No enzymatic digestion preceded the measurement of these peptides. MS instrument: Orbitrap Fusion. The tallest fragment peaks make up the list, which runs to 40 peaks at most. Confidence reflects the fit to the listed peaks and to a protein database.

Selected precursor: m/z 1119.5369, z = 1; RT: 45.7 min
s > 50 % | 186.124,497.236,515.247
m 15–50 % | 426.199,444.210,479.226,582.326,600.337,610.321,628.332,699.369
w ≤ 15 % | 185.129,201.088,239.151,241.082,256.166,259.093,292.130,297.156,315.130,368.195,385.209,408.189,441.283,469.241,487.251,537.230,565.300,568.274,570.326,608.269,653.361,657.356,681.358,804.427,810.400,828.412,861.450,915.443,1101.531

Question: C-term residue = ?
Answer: Tryptophan, i.e. W.

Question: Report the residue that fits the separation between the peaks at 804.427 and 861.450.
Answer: The gap equals 57.023 and corresponds to glycine (G), which has a residue mass of 57.021.

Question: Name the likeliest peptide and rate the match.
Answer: EEGKALAESW (0.99)

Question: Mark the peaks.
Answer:
| m/z | ion |
|---|---|
| 185.129 | internal-AL |
| 186.124 | internal-GK |
| 201.088 | internal-AE |
| 256.166 | internal-ALA |
| 259.093 | b2 |
| 292.130 | y2 |
| 385.209 | internal-ALAE |
| 444.210 | b4 |
| 487.251 | a5 |
| 497.236 | b5-H2O |
| 515.247 | b5 |
| 600.337 | a6 |
| 610.321 | b6-H2O |
| 628.332 | b6 |
| 681.358 | b7-H2O |
| 699.369 | b7 |
| 804.427 | y7 |
| 810.400 | b8-H2O |
| 828.412 | b8 |
| 861.450 | y8 |
| 915.443 | b9 |
| 1101.531 | parent-H2O |